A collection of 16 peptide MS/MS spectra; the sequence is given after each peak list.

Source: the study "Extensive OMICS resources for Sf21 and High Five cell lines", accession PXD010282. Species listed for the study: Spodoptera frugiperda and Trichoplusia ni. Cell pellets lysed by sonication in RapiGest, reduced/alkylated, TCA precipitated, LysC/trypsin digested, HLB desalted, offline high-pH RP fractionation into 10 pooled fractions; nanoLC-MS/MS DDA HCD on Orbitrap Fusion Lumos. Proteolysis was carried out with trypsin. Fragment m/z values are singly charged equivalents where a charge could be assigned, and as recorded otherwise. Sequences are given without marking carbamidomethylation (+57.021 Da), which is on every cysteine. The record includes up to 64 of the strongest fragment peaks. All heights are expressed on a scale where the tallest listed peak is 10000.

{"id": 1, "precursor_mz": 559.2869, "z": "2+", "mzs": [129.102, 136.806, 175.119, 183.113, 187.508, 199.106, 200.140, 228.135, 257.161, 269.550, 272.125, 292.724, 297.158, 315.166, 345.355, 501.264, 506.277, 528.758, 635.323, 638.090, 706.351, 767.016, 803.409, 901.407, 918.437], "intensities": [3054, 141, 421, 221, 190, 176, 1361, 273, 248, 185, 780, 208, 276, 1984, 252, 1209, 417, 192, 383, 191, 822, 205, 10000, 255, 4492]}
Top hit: AKDPAEMSLR
P(correct): 99%
Alternative assignments: none in contention
Peak labels: 175.119 is y1+; 183.113 is b2-NH3+; 200.140 is b2+; 297.158 is b3-H2O+; 315.166 is b3+; 506.277 is y4+; 635.323 is y5+; 706.351 is y6+; 803.409 is y7+; 901.407 is y8-NH3+; 918.437 is y8+

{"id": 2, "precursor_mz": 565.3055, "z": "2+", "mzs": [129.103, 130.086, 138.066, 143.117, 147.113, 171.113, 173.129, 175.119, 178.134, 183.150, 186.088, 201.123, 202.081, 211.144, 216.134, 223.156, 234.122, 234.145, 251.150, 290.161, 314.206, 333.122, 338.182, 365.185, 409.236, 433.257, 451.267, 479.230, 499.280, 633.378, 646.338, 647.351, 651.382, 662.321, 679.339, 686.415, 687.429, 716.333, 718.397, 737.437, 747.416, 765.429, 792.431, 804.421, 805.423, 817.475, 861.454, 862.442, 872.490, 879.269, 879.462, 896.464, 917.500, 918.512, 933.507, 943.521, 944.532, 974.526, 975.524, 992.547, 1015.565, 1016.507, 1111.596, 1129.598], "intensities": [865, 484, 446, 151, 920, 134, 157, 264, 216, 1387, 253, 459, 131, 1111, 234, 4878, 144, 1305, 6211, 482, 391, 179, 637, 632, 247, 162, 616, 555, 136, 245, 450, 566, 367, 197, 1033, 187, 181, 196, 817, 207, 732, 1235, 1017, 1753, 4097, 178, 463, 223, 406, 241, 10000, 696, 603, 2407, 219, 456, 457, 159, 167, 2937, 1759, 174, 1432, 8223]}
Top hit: HLSLLSNMSK
P(correct): 99%
Alternative assignments: none in contention
Peak labels: 129.103 is y1-H2O+; 130.086 is y1-NH3+; 147.113 is y1+; 173.129 is internal LS-CO; 201.123 is internal LS; 202.081 is internal SN; 216.134 is y2-H2O+; 223.156 is a2+; 234.145 is y2+; 251.150 is b2+; 314.206 is internal LSL; 333.122 is internal SNM; 338.182 is b3+; 365.185 is y3+; 433.257 is b4-H2O+; 451.267 is b4+; 479.230 is y4+; 633.378 is b6-H2O+; 651.382 is b6+; 662.321 is y6-NH3+; 679.339 is y6+; 747.416 is b7-H2O+; 765.429 is b7+; 792.431 is y7+; 861.454 is y8-H2O+; 862.442 is y8-NH3+; 879.462 is y8+; 896.464 is b8+; 974.526 is y9-H2O+; 975.524 is y9-NH3+; 992.547 is y9+; 1129.598 is precursor+

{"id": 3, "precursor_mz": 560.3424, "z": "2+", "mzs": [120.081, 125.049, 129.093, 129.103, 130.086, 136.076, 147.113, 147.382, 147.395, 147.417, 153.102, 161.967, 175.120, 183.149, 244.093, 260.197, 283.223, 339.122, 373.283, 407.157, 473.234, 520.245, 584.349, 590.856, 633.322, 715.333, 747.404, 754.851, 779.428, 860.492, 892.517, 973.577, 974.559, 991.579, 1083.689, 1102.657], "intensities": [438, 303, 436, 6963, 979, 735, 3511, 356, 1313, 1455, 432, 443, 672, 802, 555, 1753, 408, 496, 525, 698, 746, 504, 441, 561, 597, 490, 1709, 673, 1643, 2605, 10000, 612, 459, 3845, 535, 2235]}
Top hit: KVLNEYLLK
P(correct): 99%
Alternative assignments: none in contention
Peak labels: 129.103 is y1-H2O+; 130.086 is y1-NH3+; 136.076 is immonium Y; 147.113 is y1+; 244.093 is internal NE; 260.197 is y2+; 373.283 is y3+; 407.157 is internal NEY; 520.245 is internal LNEY; 584.349 is b5+; 747.404 is b6+; 779.428 is y6+; 860.492 is b7+; 892.517 is y7+; 973.577 is b8+; 974.559 is y8-NH3+; 991.579 is y8+

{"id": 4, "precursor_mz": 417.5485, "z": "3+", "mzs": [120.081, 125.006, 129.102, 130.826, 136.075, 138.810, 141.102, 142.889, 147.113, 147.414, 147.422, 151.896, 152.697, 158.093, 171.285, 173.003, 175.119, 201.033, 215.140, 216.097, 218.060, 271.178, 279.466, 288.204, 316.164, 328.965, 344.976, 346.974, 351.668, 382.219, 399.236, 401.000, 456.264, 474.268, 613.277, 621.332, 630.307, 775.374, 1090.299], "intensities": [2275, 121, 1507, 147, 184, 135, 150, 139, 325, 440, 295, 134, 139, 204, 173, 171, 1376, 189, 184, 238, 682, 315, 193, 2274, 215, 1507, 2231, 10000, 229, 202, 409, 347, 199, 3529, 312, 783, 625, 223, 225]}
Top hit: KIGCGNFGELR
P(correct): 90%
Alternative assignments: none in contention
Peak labels: 120.081 is immonium F; 141.102 is b3-H2O++; 158.093 is y1-NH3+; 175.119 is y1+; 271.178 is y2-NH3+; 288.204 is y2+; 399.236 is y3-H2O+; 456.264 is y4-H2O+; 474.268 is y4+; 613.277 is b6-NH3+; 621.332 is y5+; 630.307 is b6+; 775.374 is y7-NH3+

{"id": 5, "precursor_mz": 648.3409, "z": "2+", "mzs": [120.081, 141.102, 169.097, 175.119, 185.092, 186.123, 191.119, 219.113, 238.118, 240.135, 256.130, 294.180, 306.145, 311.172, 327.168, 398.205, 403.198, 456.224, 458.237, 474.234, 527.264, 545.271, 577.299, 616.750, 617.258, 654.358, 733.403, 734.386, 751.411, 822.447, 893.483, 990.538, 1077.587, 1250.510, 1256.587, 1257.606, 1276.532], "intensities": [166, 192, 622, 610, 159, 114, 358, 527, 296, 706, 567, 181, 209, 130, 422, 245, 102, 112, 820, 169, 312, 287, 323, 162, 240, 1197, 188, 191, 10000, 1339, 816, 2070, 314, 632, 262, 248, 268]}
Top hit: AFSPAAPPVPADR
P(correct): 99%
Alternative assignments: none in contention
Peak labels: 120.081 is immonium F; 141.102 is internal PA-CO; 169.097 is internal PA; 175.119 is y1+; 185.092 is internal SP; 191.119 is a2+; 219.113 is b2+; 238.118 is internal SPA-H2O; 240.135 is internal PAA; 256.130 is internal SPA; 294.180 is internal PPV; 306.145 is b3+; 327.168 is internal SPAA; 403.198 is b4+; 456.224 is b5-H2O+; 458.237 is y4+; 474.234 is b5+; 527.264 is b6-H2O+; 545.271 is b6+; 577.299 is internal PPVPAD; 654.358 is y6+; 733.403 is y7-H2O+; 734.386 is y7-NH3+; 751.411 is y7+; 822.447 is y8+; 893.483 is y9+; 990.538 is y10+

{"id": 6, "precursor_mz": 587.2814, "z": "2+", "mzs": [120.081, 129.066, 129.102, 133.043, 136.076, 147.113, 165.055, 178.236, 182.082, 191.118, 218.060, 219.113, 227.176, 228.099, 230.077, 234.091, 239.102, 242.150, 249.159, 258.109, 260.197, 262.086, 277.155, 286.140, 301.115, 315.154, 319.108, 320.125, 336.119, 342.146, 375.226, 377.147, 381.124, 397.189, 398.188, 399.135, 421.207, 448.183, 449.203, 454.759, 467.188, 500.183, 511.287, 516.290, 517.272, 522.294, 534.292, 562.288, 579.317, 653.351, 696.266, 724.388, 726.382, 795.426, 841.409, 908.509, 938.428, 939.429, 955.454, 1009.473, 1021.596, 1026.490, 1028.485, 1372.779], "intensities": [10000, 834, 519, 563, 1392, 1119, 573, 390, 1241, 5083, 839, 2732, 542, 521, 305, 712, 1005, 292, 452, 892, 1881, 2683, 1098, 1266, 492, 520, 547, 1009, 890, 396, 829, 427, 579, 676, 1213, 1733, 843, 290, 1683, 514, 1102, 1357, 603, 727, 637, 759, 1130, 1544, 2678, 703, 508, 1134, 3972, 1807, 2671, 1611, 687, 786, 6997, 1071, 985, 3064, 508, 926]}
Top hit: FANDFGFDIK
P(correct): 99%
Alternative assignments: none in contention
Peak labels: 120.081 is immonium F; 129.102 is y1-H2O+; 147.113 is y1+; 191.118 is a2+; 219.113 is b2+; 230.077 is internal ND; 260.197 is y2+; 301.115 is internal AND; 320.125 is internal DFG; 375.226 is y3+; 377.147 is internal NDF; 421.207 is y7++; 448.183 is b4+; 522.294 is y4+; 562.288 is y5-NH3+; 579.317 is y5+; 726.382 is y6+; 841.409 is y7+; 938.428 is y8-NH3+; 939.429 is y8-NH3+ isotope; 955.454 is y8+; 1009.473 is y9-NH3+; 1026.490 is y9+

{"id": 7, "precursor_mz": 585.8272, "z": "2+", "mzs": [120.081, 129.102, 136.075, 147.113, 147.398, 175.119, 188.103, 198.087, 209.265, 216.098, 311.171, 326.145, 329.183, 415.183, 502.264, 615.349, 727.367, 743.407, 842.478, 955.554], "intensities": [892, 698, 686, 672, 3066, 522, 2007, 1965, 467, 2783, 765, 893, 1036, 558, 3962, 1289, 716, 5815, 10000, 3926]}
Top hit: NTIVQIPTER
P(correct): 99%
Alternative assignments: none in contention
Peak labels: 175.119 is y1+; 188.103 is a2+; 198.087 is b2-H2O+; 216.098 is b2+; 311.171 is b3-H2O+; 329.183 is b3+; 502.264 is y4+; 615.349 is y5+; 743.407 is y6+; 842.478 is y7+; 955.554 is y8+

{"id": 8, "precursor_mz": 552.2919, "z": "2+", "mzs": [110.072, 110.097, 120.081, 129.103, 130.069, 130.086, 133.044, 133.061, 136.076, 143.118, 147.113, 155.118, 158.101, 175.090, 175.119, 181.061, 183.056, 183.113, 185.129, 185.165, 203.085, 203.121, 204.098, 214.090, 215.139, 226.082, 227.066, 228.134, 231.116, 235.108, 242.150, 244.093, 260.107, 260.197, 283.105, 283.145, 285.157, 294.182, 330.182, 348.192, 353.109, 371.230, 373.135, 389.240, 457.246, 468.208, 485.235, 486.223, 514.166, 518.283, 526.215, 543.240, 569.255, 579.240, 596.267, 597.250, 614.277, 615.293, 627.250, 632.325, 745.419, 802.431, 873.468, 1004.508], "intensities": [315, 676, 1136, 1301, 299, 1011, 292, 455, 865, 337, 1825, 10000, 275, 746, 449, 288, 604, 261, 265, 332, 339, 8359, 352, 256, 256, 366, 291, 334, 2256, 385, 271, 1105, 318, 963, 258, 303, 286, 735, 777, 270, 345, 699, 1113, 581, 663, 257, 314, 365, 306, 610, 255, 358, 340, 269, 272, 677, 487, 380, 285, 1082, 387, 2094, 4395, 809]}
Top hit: VMAGLNEEIK
P(correct): 99%
Alternative assignments: none in contention
Peak labels: 129.103 is y1-H2O+; 130.086 is y1-NH3+; 147.113 is y1+; 175.090 is internal MA-CO; 203.085 is internal MA; 203.121 is a2+; 226.082 is internal NE-H2O; 228.134 is internal LN; 231.116 is b2+; 242.150 is internal AGL; 244.093 is internal NE; 260.107 is internal MAG; 260.197 is y2+; 285.157 is internal GLN; 371.230 is y3-H2O+; 373.135 is internal NEE; 389.240 is y3+; 486.223 is internal LNEE; 518.283 is y4+; 615.293 is y5-NH3+; 632.325 is y5+; 802.431 is y7+; 873.468 is y8+; 1004.508 is y9+

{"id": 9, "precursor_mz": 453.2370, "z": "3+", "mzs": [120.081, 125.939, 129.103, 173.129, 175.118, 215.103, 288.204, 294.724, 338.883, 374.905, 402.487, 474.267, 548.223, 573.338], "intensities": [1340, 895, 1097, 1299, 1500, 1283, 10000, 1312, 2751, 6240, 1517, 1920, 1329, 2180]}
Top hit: VDELEAQVADLR
P(correct): 90%
Alternative assignments: none in contention
Peak labels: 175.118 is y1+; 215.103 is b2+; 288.204 is y2+; 474.267 is y4+; 573.338 is y5+

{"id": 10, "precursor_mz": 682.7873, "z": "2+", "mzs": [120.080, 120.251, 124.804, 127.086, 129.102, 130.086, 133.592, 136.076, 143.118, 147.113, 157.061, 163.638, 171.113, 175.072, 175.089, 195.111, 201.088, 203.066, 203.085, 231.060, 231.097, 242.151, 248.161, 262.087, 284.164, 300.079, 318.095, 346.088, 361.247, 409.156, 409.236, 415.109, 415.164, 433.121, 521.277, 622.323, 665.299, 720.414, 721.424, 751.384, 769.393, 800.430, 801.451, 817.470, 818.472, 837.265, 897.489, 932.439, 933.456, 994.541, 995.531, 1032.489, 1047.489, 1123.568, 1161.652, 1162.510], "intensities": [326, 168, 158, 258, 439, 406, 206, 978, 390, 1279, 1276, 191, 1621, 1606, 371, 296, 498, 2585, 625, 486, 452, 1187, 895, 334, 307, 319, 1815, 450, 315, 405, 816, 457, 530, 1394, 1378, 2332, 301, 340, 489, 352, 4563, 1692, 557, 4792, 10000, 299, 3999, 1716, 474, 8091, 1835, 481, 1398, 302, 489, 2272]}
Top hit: SDDDYFTCITK
P(correct): 99%
Alternative assignments: none in contention
Peak labels: 120.080 is immonium F; 129.102 is y1-H2O+; 130.086 is y1-NH3+; 136.076 is immonium Y; 147.113 is y1+; 175.072 is a2+; 203.066 is b2+; 248.161 is y2+; 300.079 is b3-H2O+; 318.095 is b3+; 346.088 is internal DDD; 361.247 is y3+; 409.156 is internal FTC; 415.109 is b4-H2O+; 433.121 is b4+; 521.277 is y4+; 622.323 is y5+; 751.384 is y6-H2O+; 769.393 is y6+; 1047.489 is y8+; 1162.510 is y9+

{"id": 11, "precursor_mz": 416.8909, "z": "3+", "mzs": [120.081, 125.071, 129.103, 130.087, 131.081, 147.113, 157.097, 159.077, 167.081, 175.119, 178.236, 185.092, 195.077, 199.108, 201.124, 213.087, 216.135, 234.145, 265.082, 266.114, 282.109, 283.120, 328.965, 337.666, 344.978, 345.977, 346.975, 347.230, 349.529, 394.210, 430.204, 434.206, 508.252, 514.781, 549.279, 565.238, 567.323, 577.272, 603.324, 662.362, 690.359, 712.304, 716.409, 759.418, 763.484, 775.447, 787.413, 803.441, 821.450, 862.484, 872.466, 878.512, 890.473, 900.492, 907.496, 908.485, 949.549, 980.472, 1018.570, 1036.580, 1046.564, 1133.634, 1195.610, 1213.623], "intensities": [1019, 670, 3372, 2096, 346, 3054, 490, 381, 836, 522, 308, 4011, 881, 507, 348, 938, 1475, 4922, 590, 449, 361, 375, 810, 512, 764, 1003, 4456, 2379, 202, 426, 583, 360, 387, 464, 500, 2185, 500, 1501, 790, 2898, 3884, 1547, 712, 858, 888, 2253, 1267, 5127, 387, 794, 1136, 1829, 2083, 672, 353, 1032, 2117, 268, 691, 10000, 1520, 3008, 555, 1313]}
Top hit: DPSADRFILSK
P(correct): 99%
Alternative assignments: none in contention
Peak labels: 120.081 is immonium F; 129.103 is y1-H2O+; 130.087 is y1-NH3+; 131.081 is internal SA-CO; 147.113 is y1+; 159.077 is internal SA; 185.092 is a2+; 195.077 is b2-H2O+; 201.124 is internal LS; 213.087 is b2+; 216.135 is y2-H2O+; 234.145 is y2+; 282.109 is b3-H2O+; 347.230 is y3+; 430.204 is internal SADR; 567.323 is y10++; 763.484 is y6+; 878.512 is y7+; 949.549 is y8+; 1018.570 is y9-H2O+; 1036.580 is y9+; 1133.634 is y10+

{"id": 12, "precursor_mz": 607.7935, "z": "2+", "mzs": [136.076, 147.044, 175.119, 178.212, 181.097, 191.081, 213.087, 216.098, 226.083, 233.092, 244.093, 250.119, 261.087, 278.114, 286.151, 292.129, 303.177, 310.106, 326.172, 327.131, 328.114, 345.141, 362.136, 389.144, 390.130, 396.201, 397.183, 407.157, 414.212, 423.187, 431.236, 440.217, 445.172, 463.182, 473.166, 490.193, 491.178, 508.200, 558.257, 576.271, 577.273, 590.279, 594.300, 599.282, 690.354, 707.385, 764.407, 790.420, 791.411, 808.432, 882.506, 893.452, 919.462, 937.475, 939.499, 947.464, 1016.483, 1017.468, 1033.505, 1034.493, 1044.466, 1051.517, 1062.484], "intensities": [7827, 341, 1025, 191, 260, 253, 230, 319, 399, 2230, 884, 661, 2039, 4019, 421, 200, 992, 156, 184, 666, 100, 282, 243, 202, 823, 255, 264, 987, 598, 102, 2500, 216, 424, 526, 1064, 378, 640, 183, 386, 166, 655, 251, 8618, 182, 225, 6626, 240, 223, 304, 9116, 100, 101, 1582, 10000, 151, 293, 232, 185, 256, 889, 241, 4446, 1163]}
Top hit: YNETLYQQR
P(correct): 99%
Alternative assignments: none in contention
Peak labels: 136.076 is immonium Y; 175.119 is y1+; 216.098 is internal NE-CO; 226.083 is internal NE-H2O; 244.093 is internal NE; 250.119 is a2+; 261.087 is b2-NH3+; 278.114 is b2+; 286.151 is y2-NH3+; 292.129 is internal YQ; 303.177 is y2+; 327.131 is internal NET-H2O; 345.141 is internal NET; 389.144 is b3-H2O+; 390.130 is b3-NH3+; 407.157 is b3+; 414.212 is y3-NH3+; 431.236 is y3+; 490.193 is b4-H2O+; 491.178 is b4-NH3+; 508.200 is b4+; 577.273 is y4-NH3+; 594.300 is y4+; 599.282 is precursor-NH3++; 690.354 is y5-NH3+; 707.385 is y5+; 790.420 is y6-H2O+; 791.411 is y6-NH3+; 808.432 is y6+; 919.462 is y7-H2O+; 937.475 is y7+; 1033.505 is y8-H2O+; 1034.493 is y8-NH3+; 1051.517 is y8+

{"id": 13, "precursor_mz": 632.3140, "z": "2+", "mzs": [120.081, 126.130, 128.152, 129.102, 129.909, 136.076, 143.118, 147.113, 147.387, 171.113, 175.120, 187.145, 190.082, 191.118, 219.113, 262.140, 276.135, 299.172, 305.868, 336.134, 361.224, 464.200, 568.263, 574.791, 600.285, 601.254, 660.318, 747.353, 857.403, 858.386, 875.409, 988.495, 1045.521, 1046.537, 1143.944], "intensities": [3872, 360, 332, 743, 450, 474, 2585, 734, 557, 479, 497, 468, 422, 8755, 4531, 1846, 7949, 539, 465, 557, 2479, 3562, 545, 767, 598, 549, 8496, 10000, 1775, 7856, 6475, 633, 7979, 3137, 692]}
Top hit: AFGIQSPVSDDK
P(correct): 99%
Alternative assignments: none in contention
Peak labels: 120.081 is immonium F; 129.102 is y1-H2O+; 143.118 is internal GI-CO; 147.113 is y1+; 171.113 is internal GI; 191.118 is a2+; 219.113 is b2+; 262.140 is y2+; 276.135 is b3+; 299.172 is internal GIQ; 464.200 is y4+; 660.318 is y6+; 747.353 is y7+; 857.403 is y8-H2O+; 858.386 is y8-NH3+; 875.409 is y8+; 988.495 is y9+; 1045.521 is y10+

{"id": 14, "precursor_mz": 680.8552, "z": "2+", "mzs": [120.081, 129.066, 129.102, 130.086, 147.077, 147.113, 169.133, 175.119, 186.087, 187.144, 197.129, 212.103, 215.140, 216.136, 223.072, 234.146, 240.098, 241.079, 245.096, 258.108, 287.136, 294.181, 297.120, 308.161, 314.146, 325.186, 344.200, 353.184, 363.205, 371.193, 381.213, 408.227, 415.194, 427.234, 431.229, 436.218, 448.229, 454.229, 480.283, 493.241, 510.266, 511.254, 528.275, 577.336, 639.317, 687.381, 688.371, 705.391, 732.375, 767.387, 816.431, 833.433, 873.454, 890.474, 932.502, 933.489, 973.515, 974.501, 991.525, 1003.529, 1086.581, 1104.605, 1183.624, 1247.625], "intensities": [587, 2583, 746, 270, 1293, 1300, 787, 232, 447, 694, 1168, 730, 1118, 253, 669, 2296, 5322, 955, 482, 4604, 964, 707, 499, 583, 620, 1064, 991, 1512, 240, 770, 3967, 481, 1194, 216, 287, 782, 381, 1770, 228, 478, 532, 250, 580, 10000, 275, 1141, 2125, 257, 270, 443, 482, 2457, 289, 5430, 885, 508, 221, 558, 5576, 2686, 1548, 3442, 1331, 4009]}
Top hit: IPM[+15.9949]AVTNAVSWR
P(correct): 90%
Alternative assignments: none in contention
Peak labels: 175.119 is y1+; 294.181 is b3-CH4SO+; 448.229 is y3+; 510.266 is b5-H2O+; 528.275 is b5+; 732.375 is y6+; 833.433 is y7+; 932.502 is y8+; 1003.529 is y9+; 1183.624 is y11-CH4SO+; 1247.625 is y11+

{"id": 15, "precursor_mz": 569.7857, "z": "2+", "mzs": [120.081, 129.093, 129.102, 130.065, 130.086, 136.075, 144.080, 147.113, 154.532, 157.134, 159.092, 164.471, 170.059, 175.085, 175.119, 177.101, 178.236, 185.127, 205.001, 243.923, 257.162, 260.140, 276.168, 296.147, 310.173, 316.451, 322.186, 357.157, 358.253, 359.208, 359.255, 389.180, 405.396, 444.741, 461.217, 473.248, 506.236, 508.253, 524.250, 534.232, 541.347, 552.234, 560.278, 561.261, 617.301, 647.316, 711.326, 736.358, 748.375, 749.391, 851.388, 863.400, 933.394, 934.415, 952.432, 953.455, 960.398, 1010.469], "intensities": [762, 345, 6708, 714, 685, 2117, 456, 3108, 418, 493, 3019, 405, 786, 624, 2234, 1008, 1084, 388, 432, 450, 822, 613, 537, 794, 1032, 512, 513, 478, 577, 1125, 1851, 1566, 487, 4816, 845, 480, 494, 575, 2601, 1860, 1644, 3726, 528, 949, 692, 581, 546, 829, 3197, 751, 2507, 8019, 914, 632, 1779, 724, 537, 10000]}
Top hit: KFDFQNPSR
P(correct): 99%
Alternative assignments: none in contention
Peak labels: 120.081 is immonium F; 175.119 is y1+; 276.168 is b2+; 359.208 is y3+; 473.248 is y4+; 748.375 is y6+; 863.400 is y7+; 1010.469 is y8+

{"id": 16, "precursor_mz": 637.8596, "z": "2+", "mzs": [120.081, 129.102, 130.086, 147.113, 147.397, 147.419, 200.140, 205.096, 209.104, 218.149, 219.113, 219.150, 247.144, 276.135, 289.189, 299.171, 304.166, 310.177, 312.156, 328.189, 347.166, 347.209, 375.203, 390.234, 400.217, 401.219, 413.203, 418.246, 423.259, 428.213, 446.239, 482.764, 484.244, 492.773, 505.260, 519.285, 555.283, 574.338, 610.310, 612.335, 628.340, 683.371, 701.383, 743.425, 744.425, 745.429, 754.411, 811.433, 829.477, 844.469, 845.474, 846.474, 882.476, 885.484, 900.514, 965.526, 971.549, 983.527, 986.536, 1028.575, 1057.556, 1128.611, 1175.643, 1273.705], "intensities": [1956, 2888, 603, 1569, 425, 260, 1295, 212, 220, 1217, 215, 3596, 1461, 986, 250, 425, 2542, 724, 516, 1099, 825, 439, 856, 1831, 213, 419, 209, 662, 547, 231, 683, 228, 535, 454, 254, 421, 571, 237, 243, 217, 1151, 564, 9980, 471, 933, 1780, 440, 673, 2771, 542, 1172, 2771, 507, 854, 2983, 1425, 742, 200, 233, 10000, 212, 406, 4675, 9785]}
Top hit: VFGAAKPVDTAAK
P(correct): 99%
Alternative assignments: none in contention
Peak labels: 120.081 is immonium F; 129.102 is y1-H2O+; 130.086 is y1-NH3+; 147.113 is y1+; 200.140 is y2-H2O+; 205.096 is internal FG; 218.149 is y2+; 219.150 is a2+; 247.144 is b2+; 276.135 is internal FGA; 289.189 is y3+; 304.166 is b3+; 312.156 is internal PVD; 347.209 is a4+; 375.203 is b4+; 390.234 is y4+; 413.203 is internal PVDT; 418.246 is a5+; 446.239 is b5+; 484.244 is internal PVDTA; 505.260 is y5+; 574.338 is b6+; 683.371 is y7-H2O+; 701.383 is y7+; 829.477 is y8+; 885.484 is b9+; 900.514 is y9+; 971.549 is y10+; 986.536 is b10+; 1028.575 is y11+; 1128.611 is b12+; 1175.643 is y12+